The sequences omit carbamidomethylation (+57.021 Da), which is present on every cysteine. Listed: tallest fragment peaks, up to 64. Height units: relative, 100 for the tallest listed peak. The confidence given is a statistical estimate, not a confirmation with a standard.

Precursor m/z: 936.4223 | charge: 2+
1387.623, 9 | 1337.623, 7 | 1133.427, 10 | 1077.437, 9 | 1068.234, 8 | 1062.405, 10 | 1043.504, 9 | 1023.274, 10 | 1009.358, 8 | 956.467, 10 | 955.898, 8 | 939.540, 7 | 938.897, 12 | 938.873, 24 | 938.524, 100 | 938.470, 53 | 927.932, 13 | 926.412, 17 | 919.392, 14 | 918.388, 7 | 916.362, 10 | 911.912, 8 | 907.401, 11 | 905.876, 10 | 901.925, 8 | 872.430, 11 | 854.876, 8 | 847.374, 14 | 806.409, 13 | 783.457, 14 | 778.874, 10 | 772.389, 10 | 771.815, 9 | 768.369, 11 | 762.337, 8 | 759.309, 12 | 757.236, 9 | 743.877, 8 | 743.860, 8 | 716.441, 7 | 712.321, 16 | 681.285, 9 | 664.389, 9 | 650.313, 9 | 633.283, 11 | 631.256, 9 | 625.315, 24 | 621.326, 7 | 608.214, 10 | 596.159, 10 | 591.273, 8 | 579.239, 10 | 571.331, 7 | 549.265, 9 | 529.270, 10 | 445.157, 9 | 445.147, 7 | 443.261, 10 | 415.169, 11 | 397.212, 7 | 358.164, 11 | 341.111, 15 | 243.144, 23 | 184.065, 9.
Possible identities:
- KNDQDNNSSMIDISYK: 0.90
Error: -3.6 ppm
Intensity explained: 18%
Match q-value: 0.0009
Protein: Intermembrane lipid transfer protein VPS13C (VPS13C, Q709C8)
Location: 2018-2033
Species: Homo sapiens
Order taken from the database: K1-N2, Q4-N7, S9-I11, D12-I13, S14-K16
Peak labels:
  397.212 y3
  625.315 y5
  956.467 y8
  1043.504 y9
  243.144 b2
  358.164 b3
  916.362 b8
  938.470 y8-H2O

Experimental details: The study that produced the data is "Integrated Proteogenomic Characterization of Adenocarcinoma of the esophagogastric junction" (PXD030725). Sample source (organism): Homo sapiens. Conditions of this sample: material: esophagogastric junction tissue. enzyme=trypsin. Instrument: autoflex.